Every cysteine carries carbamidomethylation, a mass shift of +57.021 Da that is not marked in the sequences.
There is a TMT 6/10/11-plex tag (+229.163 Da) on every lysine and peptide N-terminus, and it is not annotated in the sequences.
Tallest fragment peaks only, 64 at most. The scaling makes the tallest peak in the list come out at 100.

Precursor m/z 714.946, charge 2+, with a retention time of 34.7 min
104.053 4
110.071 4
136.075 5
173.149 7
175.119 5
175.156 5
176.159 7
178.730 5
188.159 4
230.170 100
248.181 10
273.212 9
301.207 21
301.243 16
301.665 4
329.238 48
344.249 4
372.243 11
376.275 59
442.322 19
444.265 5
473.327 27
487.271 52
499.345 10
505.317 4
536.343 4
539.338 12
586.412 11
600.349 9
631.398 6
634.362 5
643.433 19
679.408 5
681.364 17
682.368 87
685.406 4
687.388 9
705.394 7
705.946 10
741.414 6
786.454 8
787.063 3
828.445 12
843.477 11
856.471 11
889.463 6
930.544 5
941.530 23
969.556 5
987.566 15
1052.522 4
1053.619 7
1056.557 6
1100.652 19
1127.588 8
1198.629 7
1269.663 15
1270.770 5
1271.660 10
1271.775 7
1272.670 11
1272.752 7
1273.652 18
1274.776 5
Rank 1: VLGTDAGPIK [high]
Chemical formula: C59[13C]8H115N13[15N]2O18
Termini: one end was not made by the enzyme
Fragment assignments: {"y_1 +K": 376.275, "y_3 +PI": 586.412, "y_4 +G": 643.433, "y_7 +TDA": 930.544, "y_8 +G": 987.566, "y_9 +L": 1100.652, "b_1 +V": 329.238, "b_2 +L": 442.322, "b_3 +G": 499.345, "b_6 +TDA": 786.454, "b_7 +G": 843.477, "b_9 +PI": 1053.619, "y_8-H2O": 969.556, "a_1": 301.243, "p-H2O²⁺": 705.946, "intact tag": 230.170}

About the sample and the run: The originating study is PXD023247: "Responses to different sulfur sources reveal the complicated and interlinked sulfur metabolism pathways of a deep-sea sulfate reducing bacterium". The sample derives from Oceanidesulfovibrio marinus. Sample conditions: run type: fraction series; strain: CS1; material: cells. Peptides were generated by digestion with trypsin. Instrument: Q Exactive Plus, HCD.